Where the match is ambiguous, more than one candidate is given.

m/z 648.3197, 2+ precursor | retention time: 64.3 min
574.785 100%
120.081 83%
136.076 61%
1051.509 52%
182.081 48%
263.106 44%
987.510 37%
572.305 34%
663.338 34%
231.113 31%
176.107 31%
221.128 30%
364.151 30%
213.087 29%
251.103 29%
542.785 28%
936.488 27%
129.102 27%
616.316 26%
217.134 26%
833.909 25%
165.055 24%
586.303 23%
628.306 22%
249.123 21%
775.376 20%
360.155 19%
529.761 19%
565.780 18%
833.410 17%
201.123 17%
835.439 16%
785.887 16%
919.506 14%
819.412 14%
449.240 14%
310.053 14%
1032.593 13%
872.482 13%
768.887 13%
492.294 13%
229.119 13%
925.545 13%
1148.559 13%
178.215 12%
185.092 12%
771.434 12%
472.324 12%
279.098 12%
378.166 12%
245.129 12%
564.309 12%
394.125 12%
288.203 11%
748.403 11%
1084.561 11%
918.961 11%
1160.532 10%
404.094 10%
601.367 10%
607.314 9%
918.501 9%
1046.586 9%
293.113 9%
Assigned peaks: 288.20 [y2], 472.32 [y4], 601.37 [y5], 748.40 [y6], 835.44 [y7], 936.49 [y8], 1051.51 [y9], 1148.56 [y10], 574.79 [y10(2+)], 245.13 [b2], 360.16 [b3], 771.43 [y7-CH4SO], 872.48 [y8-CH4SO], 987.51 [y9-CH4SO], 1084.56 [y10-CH4SO], 542.79 [y10-CH4SO(2+)], 565.78 [y10-H2O(2+)], 217.13 [a2], 616.32 [prec-CH4SO(2+)], 120.08 [immonium F]
Best candidate: FPDTSM(ox)EAIRL (prob. 0.99)
Modifications: oxidation on M6 | Molecular formula: C56H90N14O19S | Mass error: +1.6 ppm | Explained intensity: 38% | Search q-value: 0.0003 | Precursor neutral mass: 1294.625 Da | Stretches of unproven order: A8-I9, R10-L11

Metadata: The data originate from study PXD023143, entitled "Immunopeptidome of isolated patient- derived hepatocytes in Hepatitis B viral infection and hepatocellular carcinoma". Biological source: Homo sapiens. Take into account that no protease digestion was applied to these peptides. Spectra were recorded on Orbitrap Fusion Lumos using HCD fragmentation.